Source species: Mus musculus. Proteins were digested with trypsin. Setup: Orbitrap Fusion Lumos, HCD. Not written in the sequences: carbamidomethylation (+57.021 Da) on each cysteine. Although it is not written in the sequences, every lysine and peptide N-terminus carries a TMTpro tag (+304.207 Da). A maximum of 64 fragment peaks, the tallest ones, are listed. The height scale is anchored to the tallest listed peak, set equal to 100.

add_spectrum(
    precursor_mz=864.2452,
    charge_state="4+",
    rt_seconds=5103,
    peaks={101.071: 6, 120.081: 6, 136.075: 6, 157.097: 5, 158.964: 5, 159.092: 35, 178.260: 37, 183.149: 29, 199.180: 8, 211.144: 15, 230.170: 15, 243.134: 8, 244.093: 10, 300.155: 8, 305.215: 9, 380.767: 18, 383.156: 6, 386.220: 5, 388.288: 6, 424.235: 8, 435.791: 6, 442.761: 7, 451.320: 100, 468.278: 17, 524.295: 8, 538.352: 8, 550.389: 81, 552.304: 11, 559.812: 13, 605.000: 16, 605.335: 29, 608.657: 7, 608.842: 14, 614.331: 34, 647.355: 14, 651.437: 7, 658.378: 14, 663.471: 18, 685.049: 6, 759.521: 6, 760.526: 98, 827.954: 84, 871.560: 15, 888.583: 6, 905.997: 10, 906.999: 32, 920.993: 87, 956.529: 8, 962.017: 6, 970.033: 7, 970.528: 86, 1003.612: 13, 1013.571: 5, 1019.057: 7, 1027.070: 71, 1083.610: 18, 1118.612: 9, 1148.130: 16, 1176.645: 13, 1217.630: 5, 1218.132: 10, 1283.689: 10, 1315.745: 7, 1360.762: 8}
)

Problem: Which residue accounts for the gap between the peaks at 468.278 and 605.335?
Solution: The residue matching the gap of 137.057 is histidine (H), residue mass 137.059.

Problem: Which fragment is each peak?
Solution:
451.320 y1 +K
550.389 y2 +V
663.471 y3 +I
760.526 y4 +P
380.767 y4++
888.583 y5 +Q
1003.612 y6 +D
468.278 b1 +Y
605.335 b2 +H
424.235 b4++ +IE
608.842 b7++ +VNR
1315.745 b8 +V
658.378 b8++
827.954 b12++
552.304 b12+++
920.993 b13++ +W
614.331 b13+++
970.528 b14++ +V
647.355 b14+++
1027.070 b15++ +L
685.049 b15+++
1083.610 b16++ +I
1148.130 b17++ +E
1176.645 b18++ +G
1283.689 b20++ +VD
871.560 y5-NH3
962.017 b14-NH3++
157.097 internal-GV
183.149 internal-PI-CO
211.144 internal-PI
243.134 internal-IE
244.093 internal-DQ
300.155 internal-IEG
101.071 immonium Q
136.075 immonium Y
159.092 immonium W
305.215 cleaved tag

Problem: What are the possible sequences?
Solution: YHIEVNRVPAGNWVLIEGVDQPIVK
Confidence in the match: near certain
Close rivals: none close

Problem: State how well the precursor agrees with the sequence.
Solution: Taking 864.2430 as the calculated m/z, the error equals +2.5 ppm.